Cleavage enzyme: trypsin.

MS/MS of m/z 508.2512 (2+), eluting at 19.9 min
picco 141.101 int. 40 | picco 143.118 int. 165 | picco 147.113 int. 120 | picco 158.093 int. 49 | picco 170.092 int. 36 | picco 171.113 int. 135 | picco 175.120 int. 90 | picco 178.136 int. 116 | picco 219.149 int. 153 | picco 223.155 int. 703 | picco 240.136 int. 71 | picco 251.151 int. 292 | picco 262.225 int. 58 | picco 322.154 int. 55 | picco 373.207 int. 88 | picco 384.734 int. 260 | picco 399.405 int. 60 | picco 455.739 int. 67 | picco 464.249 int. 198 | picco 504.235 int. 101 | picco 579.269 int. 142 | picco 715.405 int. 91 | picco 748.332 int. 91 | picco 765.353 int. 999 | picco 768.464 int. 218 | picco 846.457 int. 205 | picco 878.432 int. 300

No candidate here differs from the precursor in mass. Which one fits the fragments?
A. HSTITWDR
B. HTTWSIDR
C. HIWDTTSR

The answer is C, HIWDTTSR. A count of matched b and y ions gives 2 for A, 2 for B and 6 for C.

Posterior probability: 0.99
Annotated peaks: 175.120 y1 | 464.249 y4 | 579.269 y5 | 765.353 y6 | 878.432 y7 | 251.151 b2 | 158.093 y1-NH3 | 748.332 y6-NH3 | 223.155 a2